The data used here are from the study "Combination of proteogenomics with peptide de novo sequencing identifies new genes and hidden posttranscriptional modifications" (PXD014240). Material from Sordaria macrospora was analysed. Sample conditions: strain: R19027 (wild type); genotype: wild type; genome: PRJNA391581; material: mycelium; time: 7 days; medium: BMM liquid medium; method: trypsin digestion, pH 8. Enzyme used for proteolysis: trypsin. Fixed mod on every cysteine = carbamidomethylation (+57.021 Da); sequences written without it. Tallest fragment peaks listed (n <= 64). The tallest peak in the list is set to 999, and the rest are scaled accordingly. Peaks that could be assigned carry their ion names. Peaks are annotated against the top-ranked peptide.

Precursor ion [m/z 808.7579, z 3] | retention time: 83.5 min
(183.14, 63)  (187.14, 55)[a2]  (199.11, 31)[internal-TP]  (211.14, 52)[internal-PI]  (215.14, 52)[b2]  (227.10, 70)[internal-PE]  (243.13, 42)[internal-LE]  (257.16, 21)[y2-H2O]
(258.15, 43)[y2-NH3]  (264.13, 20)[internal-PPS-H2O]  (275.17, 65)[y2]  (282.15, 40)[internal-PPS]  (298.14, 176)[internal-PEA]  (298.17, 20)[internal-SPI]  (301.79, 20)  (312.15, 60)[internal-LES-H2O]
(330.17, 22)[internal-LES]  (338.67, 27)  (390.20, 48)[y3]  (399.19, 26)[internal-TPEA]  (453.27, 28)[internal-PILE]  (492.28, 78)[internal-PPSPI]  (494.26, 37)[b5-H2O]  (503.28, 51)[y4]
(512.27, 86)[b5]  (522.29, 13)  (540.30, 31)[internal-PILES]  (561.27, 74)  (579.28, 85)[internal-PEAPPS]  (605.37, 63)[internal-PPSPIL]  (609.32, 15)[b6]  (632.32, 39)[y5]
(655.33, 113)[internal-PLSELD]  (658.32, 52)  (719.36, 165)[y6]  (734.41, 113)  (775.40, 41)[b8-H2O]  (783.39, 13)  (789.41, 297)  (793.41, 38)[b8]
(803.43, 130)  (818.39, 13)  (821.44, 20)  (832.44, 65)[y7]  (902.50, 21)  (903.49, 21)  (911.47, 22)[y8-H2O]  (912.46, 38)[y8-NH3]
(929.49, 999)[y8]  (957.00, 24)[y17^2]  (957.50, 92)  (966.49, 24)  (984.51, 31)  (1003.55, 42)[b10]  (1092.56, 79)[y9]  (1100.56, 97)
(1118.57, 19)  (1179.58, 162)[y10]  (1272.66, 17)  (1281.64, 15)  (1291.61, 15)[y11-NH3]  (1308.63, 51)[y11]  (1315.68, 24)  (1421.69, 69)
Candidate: ITPEAPPSPILESYPLSELDQK
Chance of being right: 99%
Other candidates: nothing close
PTMs: none | Matched intensity: 72% | Cleavages seen: 15 of 21 | Protein match: DUF952 domain protein (SMACR_06556, A0A8S9A011) | Residues: 17-38 | Measured neutral mass: 2423.252 Da | Order taken from the database: I1-T2, P3-A5, P7-S8, P9-I10, Q21-K22